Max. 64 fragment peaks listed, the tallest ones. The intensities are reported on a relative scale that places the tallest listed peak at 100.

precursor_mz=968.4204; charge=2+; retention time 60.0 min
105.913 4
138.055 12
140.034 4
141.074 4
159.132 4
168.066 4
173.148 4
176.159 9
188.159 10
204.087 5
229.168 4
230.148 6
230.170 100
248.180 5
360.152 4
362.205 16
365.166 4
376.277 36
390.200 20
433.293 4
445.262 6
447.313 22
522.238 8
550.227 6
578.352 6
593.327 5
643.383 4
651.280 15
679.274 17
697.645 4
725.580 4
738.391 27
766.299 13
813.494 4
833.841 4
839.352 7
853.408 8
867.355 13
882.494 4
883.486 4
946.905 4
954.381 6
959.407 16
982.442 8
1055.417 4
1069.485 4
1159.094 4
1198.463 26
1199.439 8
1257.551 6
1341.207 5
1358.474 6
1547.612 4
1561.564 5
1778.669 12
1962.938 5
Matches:
  (+229.16)-C(+57.02)C(+57.02)ESTSEDC(+57.02)MAK(+229.16): high
Matched intensity: 69% | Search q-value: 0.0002 | From protein: Vitamin D-binding protein (GC, A0A8P0TJY2) | Residues: 282-293 | Species: Canis lupus | Observed mass: 1934.826 Da | Residues the ladder does not order: none
Annotated peaks:
m/z 230.170: tag ion
m/z 362.205: a1
m/z 376.277: y1
m/z 390.200: b1
m/z 447.313: y2
m/z 522.238: a2
m/z 550.227: b2
m/z 578.352: y3
m/z 651.280: a3
m/z 679.274: b3
m/z 738.391: y4
m/z 766.299: b4
m/z 839.352: a5
m/z 853.408: y5
m/z 867.355: b5
m/z 954.381: b6
m/z 959.407: parent-H2O 2+
m/z 982.442: y6
m/z 1069.485: y7
m/z 1198.463: b8
m/z 1257.551: y9
m/z 1358.474: b9

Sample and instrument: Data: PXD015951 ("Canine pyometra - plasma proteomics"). The material is from Canis lupus familiaris. Recorded for this sample: material: blood plasma. Digestion: trypsin. Instrument | Q Exactive Plus.